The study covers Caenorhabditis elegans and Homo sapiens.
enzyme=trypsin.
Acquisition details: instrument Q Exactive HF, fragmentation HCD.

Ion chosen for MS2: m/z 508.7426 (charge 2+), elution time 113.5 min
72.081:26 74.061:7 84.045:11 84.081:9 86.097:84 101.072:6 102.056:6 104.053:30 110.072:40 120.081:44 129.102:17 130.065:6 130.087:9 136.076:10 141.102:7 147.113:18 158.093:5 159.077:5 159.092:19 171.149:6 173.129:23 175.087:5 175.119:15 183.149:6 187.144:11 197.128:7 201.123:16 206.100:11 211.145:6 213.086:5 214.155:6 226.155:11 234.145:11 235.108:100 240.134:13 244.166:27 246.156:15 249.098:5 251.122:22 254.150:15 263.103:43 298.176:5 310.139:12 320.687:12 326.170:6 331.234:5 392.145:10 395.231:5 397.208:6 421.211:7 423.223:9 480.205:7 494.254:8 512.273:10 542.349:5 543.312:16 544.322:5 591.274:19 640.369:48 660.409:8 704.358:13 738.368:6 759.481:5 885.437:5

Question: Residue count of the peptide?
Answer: Number of residues: 8.

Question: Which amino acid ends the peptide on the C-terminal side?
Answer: Lysine, K.

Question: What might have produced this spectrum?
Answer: MFEDFLSK
Chance of being right: 0.95
Runners-up: none close

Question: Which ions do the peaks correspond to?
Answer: {"imm L/I": 86.097, "imm F": 120.081, "imm M": 104.053, "a(2)": 251.122, "y(1)": 147.113, "y(1)-H2O": 129.102, "y(2)": 234.145, "imm E-H2O": 84.045, "internal-FED": 392.145, "y(1)-NH3": 130.087, "imm K-NH3": 84.081, "y(6)": 738.368, "imm E": 102.056, "y(7)": 885.437}

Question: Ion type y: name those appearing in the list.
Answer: y1, y2, y6 and y7.

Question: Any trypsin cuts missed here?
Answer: No site was missed.

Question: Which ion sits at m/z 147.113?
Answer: The identity of the m/z 147.113 peak is y(1): the last residue (K), charge 1+.

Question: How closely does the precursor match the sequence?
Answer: Referenced to the computed m/z of 508.7415, the error is +2.1 ppm.